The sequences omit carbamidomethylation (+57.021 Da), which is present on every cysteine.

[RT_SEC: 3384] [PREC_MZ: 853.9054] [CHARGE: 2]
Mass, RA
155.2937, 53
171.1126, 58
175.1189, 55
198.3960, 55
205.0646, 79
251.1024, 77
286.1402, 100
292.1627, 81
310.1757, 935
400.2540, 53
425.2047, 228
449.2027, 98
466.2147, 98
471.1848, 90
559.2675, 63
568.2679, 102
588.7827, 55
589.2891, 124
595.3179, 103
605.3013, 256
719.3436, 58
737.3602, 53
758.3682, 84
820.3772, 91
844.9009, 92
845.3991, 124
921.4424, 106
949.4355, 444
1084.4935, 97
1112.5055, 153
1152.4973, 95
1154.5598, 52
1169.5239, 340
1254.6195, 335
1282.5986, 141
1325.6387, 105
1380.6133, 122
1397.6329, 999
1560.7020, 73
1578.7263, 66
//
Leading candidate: RIGYDNTEYGIDYK
ID confidence: 99%
Chemical formula: C76H111N19O26
Calculated monoisotopic mass: 1705.7948 Da
Matched intensity: 80%
Bonds covered: 9 of 13
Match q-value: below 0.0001
From protein: S-adenosylmethionine synthase (metK, Q1LS34)
Protein positions: 76-89
Precursor neutral mass: 1705.796 Da
Ions assigned: b(12) = 1397.6329 | y(2) = 310.1757 | b(8) = 949.4355 | b(10) = 1169.5239 | a(11) = 1254.6195 | b(5) = 605.3013 | y(3) = 425.2047 | b(9) = 1112.5055 | b(11) = 1282.5986 | precursor-NH3++ = 845.3991 | y(11) = 1380.6133 | a(8) = 921.4424 | y(5) = 595.3179 | internal-GID = 286.1402 | internal-IGYD = 449.2027 | b(8)-H2O++ = 466.2147 | y(9)-H2O = 1084.4935 | b(10)-NH3 = 1152.4973 | precursor-H2O++ = 844.9009 | y(6) = 758.3682 | b(13) = 1560.7020 | b(6) = 719.3436 | internal-IG = 171.1126

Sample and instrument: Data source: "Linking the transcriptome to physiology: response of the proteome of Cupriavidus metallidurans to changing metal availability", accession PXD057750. Source organism: Cupriavidus metallidurans CH34. Sample details: medium: Tris-buffered mineral salt medium with sodium gluconate. Cleavage enzyme: trypsin. Fragment spectra were generated by HCD and measured on Orbitrap Exploris 480.